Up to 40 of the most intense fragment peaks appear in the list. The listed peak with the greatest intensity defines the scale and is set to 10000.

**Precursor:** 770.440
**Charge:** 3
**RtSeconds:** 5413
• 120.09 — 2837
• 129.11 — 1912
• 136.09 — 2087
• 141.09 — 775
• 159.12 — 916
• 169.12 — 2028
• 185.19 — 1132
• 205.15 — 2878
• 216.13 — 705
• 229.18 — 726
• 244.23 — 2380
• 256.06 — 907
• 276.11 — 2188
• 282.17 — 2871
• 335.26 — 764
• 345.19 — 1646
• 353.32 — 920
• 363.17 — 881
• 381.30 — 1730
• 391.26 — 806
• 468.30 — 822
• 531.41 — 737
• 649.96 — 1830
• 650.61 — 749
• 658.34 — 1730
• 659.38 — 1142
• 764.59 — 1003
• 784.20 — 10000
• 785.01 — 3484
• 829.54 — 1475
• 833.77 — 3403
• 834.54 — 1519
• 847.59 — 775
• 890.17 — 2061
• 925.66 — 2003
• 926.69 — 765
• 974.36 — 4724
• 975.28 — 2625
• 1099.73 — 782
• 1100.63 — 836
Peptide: FGASPAIVPSAVIHQLSVYKPK
How sure: 0.90
Chemical formula: C109H173N27O28; Monoisotopic mass: 2308.2943 Da; Share of listed intensity explained: 62%; Bonds covered: 9 of 21; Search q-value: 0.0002; Stretches of unproven order: F1-G2, P9-I13, H14-K20, P21-K22
Ions assigned: 244.23 [y2], 1099.73 [y9], 784.20 [y14^2], 833.77 [y15^2], 890.17 [y16^2], 925.66 [y17^2], 974.36 [y18^2], 649.96 [y18^3], 205.15 [b2], 276.11 [b3], 363.17 [b4], 531.41 [b6], 129.11 [y1-18], 345.19 [b4-18], 829.54 [b17-18^2], 335.26 [a4], 764.59 [p-18^3], 120.09 [immonium F], 136.09 [immonium Y]

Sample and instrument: Protease used: trypsin. Acquired on Orbitrap Fusion with HCD. Fragment tolerance: 0.5 m/z.